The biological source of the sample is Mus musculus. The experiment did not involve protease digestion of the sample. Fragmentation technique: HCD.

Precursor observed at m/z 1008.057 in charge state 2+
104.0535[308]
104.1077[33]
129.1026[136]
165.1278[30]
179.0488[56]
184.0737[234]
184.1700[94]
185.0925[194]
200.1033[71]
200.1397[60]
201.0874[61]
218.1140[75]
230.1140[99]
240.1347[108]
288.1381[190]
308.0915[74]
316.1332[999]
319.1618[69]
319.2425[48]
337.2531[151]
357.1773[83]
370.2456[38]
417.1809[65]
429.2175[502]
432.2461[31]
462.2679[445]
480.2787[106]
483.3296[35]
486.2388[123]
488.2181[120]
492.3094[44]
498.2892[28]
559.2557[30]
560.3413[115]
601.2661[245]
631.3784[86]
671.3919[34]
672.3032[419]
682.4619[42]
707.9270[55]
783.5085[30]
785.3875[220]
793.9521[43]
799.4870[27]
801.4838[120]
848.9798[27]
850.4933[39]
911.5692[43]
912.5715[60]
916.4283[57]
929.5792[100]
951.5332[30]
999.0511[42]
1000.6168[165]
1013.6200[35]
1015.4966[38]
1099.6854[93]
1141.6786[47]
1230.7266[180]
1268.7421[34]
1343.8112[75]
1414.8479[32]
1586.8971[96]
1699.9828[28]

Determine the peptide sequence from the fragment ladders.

In neutral form, the 2+ precursor at m/z 1008.057 has a mass of 2014.099 Da.

Here is the y series, read from the C-terminus and starting from water plus a proton (19.018):
y2 218.1140: +199.0962 = a mass that would fit A + Q
y3 319.1618: +101.0478 = T
y4 432.2461: +113.0843 = L/I
y5 560.3413: +128.0952 = K
y6 631.3784: +71.0371 = A
y8 801.4838: +170.1054 = a mass that would fit A + V, or G + L/I
y9 929.5792: +128.0954 = K
y10 1000.6168: +71.0376 = A
y11 1099.6854: +99.0686 = V
y12 1230.7266: +131.0412 = M
y13 1343.8112: +113.0846 = L/I
y14 1414.8479: +71.0367 = A
y16 1586.8971: +172.0492 = a mass that would fit D + G
y17 1699.9828: +113.0857 = L/I
MH+ - last y ion: 315.12 = a mass that would fit E + W

b-ion series, N-terminus onward, starting at 1.007 (a proton):
b2 185.0925: +184.0852 = a mass that would fit P + S
b3 316.1332: +131.0407 = M
b4 429.2175: +113.0843 = L/I
b5 486.2388: +57.0213 = G
b6 601.2661: +115.0273 = D
b7 672.3032: +71.0371 = A
b8 785.3875: +113.0843 = L/I
b9 916.4283: +131.0408 = M
b10 1015.4966: +99.0683 = V

Partial sequence: <184.0852>MLGDALMVAK<170.1054>AKLT<199.0962>. L stands for leucine or isoleucine, which have the same mass.

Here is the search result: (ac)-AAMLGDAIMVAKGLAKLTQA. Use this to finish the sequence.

- (ac)-AA: calculated 184.085, observed 184.0852
- GL: calculated 170.106, observed 170.1054
- QA: calculated 199.096, observed 199.0962
The peptide's calculated mass is 2014.096 Da.

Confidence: almost certain
Fragment matches: y2+ 218.11, y3+ 319.16, y4+ 432.25, y5+ 560.34, y6+ 631.38, y8+ 801.48, y9+ 929.58, y10+ 1000.62, y11+ 1099.69, y12+ 1230.73, y13+ 1343.81, y14+ 1414.85, y14++ 707.93, y16+ 1586.90, y16++ 793.95, y17+ 1699.98, y17++ 850.49, y19++ 951.53, b2+ 185.09, b3+ 316.13, b4+ 429.22, b5+ 486.24, b6+ 601.27, b7+ 672.30, b8+ 785.39, b9+ 916.43, b10+ 1015.50, b17++ 848.98, y2-H2O+ 200.10, y2-NH3+ 201.09, y9-H2O+ 911.57, a3+ 288.14, precursor-H2O++ 999.05, int(AK) 200.14, int(TQ) 230.11, int(LGDA) 357.18, int(AKGL) 370.25, int(MLGD) 417.18, imm(M) 104.05